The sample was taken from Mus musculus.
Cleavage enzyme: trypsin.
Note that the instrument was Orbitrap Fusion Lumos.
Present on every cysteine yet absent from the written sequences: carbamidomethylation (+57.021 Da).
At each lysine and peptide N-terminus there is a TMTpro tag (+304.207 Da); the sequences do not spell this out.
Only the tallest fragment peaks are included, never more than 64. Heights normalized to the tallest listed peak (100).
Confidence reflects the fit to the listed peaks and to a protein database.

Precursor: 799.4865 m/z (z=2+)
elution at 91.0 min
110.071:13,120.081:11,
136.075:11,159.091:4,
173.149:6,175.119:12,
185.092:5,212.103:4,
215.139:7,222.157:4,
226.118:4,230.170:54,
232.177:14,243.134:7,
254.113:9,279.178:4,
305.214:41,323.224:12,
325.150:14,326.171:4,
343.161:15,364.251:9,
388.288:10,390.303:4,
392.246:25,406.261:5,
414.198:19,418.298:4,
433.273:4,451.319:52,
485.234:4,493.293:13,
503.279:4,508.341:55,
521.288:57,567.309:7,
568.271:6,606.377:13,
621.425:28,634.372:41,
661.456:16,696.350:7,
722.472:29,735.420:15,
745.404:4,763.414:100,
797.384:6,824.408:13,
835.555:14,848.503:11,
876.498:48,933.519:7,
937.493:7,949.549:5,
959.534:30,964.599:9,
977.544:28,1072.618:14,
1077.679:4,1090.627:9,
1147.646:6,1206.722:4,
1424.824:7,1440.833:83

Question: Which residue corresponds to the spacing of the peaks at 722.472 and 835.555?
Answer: gap=113.083; residue=leucine or isoleucine (L/I); residue mass=113.084

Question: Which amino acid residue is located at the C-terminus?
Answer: Lysine (K)

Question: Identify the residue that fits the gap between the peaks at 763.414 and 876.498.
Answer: Spacing 113.084 -> leucine or isoleucine (L/I), residue mass 113.084.

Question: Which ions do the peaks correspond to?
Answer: int(LT) (215.139); int(EL) (243.134); tag ion (305.214); a(1) (364.251); b(1) (392.246); y(1) (451.319); a(2) (493.293); b(2)-H2O (503.279); y(2) (508.341); b(2) (521.288); a(3) (606.377); y(3) (621.425); b(3) (634.372); y(4) (722.472); a(4) (735.420); b(4)-H2O (745.404); b(4) (763.414); y(5) (835.555); a(5) (848.503); b(5) (876.498); a(6) (949.549); b(6)-H2O (959.534); y(6) (964.599); b(6) (977.544); b(7)-H2O (1072.618); y(7) (1077.679); b(7) (1090.627); b(8) (1147.646); y(8) (1206.722)

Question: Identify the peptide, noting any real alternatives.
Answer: SELELTLGK
ID confidence: confident, 99%
Alternatives: none

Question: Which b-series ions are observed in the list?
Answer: b1, b2, b3, b4, b5, b6, b7 and b8.

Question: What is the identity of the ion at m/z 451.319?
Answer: What appears at m/z 451.319 is y(1), namely the last residue (K), charge 1+.